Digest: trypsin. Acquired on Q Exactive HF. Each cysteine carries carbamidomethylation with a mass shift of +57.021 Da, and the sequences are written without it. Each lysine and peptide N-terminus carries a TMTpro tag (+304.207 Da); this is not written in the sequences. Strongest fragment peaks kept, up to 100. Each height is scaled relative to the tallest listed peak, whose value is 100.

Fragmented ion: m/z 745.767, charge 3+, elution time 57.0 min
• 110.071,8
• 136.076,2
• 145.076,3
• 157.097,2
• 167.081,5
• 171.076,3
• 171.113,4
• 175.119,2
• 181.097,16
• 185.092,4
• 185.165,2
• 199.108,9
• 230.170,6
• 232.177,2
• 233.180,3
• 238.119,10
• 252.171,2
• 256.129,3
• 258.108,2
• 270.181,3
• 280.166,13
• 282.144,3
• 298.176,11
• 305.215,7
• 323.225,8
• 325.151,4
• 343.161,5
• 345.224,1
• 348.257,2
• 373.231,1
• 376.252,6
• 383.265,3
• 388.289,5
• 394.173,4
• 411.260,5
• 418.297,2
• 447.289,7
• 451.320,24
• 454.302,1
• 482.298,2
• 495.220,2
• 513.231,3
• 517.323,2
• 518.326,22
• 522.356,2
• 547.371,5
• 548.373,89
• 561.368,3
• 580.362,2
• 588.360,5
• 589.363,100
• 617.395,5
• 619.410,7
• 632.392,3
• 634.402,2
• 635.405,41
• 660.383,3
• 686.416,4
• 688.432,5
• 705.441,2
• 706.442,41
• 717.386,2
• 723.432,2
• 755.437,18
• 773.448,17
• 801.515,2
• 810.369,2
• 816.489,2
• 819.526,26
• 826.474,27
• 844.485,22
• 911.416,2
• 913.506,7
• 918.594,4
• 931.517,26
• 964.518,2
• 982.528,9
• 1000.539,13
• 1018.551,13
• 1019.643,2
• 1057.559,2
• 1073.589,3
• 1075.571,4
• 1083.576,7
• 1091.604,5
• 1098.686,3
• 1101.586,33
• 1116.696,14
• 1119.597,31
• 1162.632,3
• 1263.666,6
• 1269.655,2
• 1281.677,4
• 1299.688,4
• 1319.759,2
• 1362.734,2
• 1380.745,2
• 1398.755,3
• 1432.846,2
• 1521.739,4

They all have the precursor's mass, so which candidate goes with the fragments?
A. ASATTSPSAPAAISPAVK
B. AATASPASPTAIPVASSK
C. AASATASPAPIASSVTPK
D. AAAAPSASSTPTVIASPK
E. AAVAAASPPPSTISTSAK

It's D: AAAAPSASSTPTVIASPK. Per candidate, the matched b and y ions number 3 for A, 6 for B, 5 for C, 18 for D and 6 for E.

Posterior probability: 99%
Ions assigned:
451.320	y1 +K
548.373	y2 +P
635.405	y3 +S
706.442	y4 +A
819.526	y5 +I
918.594	y6 +V
1019.643	y7 +T
1116.696	y8 +P
376.252	b1 +A
447.289	b2 +A
518.326	b3 +A
589.363	b4 +A
686.416	b5 +P
773.448	b6 +S
844.485	b7 +A
931.517	b8 +S
1018.551	b9 +S
1119.597	b10 +T
617.395	y3-18
688.432	y4-18
801.515	y5-18
1098.686	y8-18
755.437	b6-18
826.474	b7-18
913.506	b8-18
1000.539	b9-18
1101.586	b10-18
1299.688	b12-18
1398.755	b13-18
348.257	a1
561.368	a4
816.489	a7
1091.604	a10
157.097	PS-28 internal
167.081	PS-18 internal
171.113	TP-28 internal
181.097	TP-18 internal
185.092	PS internal
199.108	TP internal
238.119	APS-18 internal
256.129	APS internal
280.166	PTV-18 internal
298.176	PTV internal
343.161	PSAS internal
411.260	PTVI internal
482.298	PTVIA internal
305.215	tag ion